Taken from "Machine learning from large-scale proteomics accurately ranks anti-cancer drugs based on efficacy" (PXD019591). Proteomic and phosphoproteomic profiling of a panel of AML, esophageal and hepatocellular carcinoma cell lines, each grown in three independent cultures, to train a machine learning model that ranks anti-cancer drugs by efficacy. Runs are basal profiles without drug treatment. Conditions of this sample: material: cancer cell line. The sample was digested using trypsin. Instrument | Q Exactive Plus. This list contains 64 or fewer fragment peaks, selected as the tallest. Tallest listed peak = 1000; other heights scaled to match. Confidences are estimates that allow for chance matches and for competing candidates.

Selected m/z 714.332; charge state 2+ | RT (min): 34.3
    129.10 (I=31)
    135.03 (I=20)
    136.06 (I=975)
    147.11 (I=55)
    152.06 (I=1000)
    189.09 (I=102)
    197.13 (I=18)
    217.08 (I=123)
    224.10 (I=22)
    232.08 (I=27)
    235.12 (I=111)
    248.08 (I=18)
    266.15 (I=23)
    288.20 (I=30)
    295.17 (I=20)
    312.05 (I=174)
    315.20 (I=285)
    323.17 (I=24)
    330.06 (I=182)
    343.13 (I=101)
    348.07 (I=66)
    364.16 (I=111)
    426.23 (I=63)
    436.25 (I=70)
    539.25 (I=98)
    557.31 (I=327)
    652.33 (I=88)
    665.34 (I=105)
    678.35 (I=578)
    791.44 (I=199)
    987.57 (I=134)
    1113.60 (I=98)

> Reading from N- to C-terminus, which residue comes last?
Lysine, K.

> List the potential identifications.
SEGS[Phospho]PVLPHEPAK
Posterior probability: 99%
Not ruled out: -

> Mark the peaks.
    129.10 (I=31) y1-H2O
    135.03 (I=20) ?
    136.06 (I=975) ?
    147.11 (I=55) y1
    152.06 (I=1000) ?
    189.09 (I=102) a2
    197.13 (I=18) int(PV)
    217.08 (I=123) b2
    224.10 (I=22) ?
    232.08 (I=27) ?
    235.12 (I=111) int(PH)
    248.08 (I=18) ?
    266.15 (I=23) ?
    288.20 (I=30) ?
    295.17 (I=20) ?
    312.05 (I=174) ?
    315.20 (I=285) y3
    323.17 (I=24) ?
    330.06 (I=182) ?
    343.13 (I=101) b4-H3PO4
    348.07 (I=66) ?
    364.16 (I=111) int(PHE)
    426.23 (I=63) y4-H2O
    436.25 (I=70) ?
    539.25 (I=98) b6-H3PO4
    557.31 (I=327) y11-H3PO4(2+)
    652.33 (I=88) b7-H3PO4
    665.34 (I=105) p-H3PO4(2+)
    678.35 (I=578) y6
    791.44 (I=199) y7
    987.57 (I=134) y9
    1113.60 (I=98) y11-H3PO4

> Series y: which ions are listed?
y1, y3, y6, y7 and y9.

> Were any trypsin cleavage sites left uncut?
Zero missed sites.